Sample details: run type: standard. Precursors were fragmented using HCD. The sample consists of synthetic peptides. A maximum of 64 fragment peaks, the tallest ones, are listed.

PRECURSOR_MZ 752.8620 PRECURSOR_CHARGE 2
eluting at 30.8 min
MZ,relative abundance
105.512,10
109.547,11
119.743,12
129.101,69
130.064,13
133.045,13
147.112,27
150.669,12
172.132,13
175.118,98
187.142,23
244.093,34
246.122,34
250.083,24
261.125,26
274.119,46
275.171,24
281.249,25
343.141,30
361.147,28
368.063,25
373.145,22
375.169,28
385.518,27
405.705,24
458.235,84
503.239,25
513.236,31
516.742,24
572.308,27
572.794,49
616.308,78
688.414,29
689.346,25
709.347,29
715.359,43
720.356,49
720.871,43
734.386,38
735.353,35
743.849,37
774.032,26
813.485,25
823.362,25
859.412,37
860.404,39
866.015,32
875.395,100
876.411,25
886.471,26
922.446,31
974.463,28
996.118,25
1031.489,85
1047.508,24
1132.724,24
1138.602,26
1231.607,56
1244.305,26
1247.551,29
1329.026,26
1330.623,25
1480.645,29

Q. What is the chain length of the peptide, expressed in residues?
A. 13 residues in total.

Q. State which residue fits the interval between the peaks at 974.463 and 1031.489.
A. Gap 57.026: glycine (G), residue mass 57.021.

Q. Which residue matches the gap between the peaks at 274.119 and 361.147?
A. Here the gap is 87.028, a match for serine (S) with its residue mass of 87.032.

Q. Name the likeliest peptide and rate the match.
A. SWSLGVC(+57.02)KEPADR [99%]

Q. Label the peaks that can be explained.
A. 175.12: y1+, 458.24: y4+, 715.36: y6+, 875.40: y7+, 974.46: y8+, 1031.49: y9+, 572.79: y10++, 1231.61: y11+, 616.31: y11++, 709.35: y12++, 274.12: b2+, 361.15: b3+, 1047.51: b9+, 1330.62: b12+, 343.14: b3-H2O+, 513.24: b5-H2O+, 246.12: a2+, 743.85: precursor-H2O++

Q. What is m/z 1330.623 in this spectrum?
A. At m/z 1330.623 the ion is b12+, which denotes the first 12 residues (SWSLGVCKEPAD), charge 1+.

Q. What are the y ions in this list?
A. y1, y4, y6, y7, y8, y9, y10, y11 and y12.

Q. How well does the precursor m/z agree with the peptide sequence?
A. Taking 752.8643 as the calculated m/z, the error equals -3.0 ppm.